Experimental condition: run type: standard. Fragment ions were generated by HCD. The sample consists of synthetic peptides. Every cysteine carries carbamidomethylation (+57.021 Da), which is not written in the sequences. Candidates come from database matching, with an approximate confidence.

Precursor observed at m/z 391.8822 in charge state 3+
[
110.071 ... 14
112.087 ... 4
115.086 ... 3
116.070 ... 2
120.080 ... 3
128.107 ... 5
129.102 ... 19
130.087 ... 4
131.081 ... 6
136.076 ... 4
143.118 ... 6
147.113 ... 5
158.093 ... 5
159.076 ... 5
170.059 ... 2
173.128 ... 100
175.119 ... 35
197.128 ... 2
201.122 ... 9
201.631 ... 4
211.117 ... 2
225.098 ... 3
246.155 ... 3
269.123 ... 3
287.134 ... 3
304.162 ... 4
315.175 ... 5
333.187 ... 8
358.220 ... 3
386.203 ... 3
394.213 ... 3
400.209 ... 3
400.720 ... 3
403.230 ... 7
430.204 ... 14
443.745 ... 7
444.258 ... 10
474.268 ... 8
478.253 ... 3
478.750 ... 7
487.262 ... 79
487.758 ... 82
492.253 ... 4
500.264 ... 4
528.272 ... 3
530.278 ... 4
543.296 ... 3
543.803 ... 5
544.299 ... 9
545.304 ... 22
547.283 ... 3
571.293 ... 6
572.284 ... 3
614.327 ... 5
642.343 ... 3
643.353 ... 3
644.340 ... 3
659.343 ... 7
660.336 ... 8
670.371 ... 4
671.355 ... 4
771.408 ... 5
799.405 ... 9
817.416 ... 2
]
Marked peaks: 175.119 (y1+ +R), 304.162 (y2+ +E), 403.230 (y3+ +V), 474.268 (y4+ +A), 545.304 (y5+ +A), 659.343 (y6+ +N), 443.745 (y8++ +AR), 487.262 (y9++ +S), 543.803 (y10++ +L), 201.122 (b2+ +SL), 315.175 (b6++), 771.408 (b8+ +AA), 500.264 (b10++ +VE), 158.093 (y1-NH3+), 287.134 (y2-NH3+), 528.272 (y5-NH3+), 478.253 (y9-H2O++), 478.750 (y9-NH3++), 173.128 (a2+), 131.081 (internal-SA-CO), 159.076 (internal-SA), 112.087 (immonium R-NH3)
Best match: SLSARNAAVER
Posterior probability: 99%
Bond coverage: 9 of 10